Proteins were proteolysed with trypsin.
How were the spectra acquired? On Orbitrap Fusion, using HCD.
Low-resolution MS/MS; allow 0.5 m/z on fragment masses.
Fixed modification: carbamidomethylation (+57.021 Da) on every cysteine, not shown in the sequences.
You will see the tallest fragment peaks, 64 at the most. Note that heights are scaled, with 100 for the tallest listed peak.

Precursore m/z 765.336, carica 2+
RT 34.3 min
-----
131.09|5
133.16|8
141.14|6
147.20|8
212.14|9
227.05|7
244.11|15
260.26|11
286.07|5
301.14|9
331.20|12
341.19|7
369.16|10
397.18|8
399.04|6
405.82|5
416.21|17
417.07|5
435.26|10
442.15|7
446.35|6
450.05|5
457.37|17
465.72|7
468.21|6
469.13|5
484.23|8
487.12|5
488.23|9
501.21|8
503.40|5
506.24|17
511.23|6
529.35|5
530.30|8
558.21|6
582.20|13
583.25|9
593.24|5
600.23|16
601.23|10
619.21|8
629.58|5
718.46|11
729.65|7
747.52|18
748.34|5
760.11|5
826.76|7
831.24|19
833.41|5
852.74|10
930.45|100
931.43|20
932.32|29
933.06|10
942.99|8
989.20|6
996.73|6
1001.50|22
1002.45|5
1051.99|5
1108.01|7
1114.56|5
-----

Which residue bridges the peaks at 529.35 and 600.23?
The observed gap, 70.88, agrees with the residue mass of alanine (A), 71.04.

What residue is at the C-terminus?
Arginine (R).

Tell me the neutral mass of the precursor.
Mass (neutral) 1528.657 Da, computed as (m/z − 1.00728) × 2.

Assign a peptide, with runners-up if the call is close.
1. DQGDLAPDCTPGQR	almost certain, 99%

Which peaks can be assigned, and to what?
  227.05 b2-NH3
  244.11 b2
  301.14 b3
  416.21 b4
  417.07 b4 iso1
  457.37 y4
  465.72 y8^2+
  501.21 a5 or y9^2+
  511.23 b5-H2O
  529.35 b5
  582.20 b6-H2O
  600.23 b6
  718.46 y6
  833.41 y7
  930.45 y8
  931.43 y8 iso1
  1001.50 y9
  1002.45 y9 iso1
  1114.56 y10

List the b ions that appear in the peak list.
b2, b3, b4, b5 and b6.

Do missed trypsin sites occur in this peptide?
There are none.

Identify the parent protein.
Arginase (rocF, A0A2N9AYH2), residues 48 to 61; number of other genes with the same peptide: 1.

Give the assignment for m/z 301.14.
That's b3 at m/z 301.14, in other words the first 3 residues (DQG), charge 1+.